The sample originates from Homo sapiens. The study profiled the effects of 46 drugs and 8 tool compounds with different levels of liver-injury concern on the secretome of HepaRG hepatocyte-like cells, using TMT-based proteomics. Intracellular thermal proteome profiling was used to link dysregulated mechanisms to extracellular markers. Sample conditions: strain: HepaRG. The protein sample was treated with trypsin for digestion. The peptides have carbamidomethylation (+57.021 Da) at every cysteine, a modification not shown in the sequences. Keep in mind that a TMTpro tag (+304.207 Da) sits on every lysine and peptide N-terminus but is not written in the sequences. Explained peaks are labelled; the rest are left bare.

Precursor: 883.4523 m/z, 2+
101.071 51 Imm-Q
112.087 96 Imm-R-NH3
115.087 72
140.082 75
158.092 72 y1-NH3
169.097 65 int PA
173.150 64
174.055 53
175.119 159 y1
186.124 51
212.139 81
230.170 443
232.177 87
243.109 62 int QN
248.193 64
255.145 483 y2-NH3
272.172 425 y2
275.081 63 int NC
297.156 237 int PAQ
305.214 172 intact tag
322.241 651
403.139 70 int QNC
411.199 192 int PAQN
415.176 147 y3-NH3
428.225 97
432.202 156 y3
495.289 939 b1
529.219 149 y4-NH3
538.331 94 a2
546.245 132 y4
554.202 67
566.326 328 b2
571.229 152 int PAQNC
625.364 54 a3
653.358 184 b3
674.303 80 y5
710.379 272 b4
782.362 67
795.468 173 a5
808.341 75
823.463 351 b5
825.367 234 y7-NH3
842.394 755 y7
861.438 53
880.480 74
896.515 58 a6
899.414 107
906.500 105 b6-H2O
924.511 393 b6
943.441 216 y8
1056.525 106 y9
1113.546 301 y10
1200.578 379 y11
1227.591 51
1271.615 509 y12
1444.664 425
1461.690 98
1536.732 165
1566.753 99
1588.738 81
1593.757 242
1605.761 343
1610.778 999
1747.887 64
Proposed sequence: W(kyn)ASGLTPAQNCPR, 0.90
Modified residues: oxidation to kynurenine on W1
Molecular formula: C69[13C]7H121N21[15N]2O23S
Mass error: -0.1 ppm
Matched intensity: 64%
Bonds covered: 11 of 12
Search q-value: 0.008
Taxon: Homo sapiens
Neutral mass: 1764.890 Da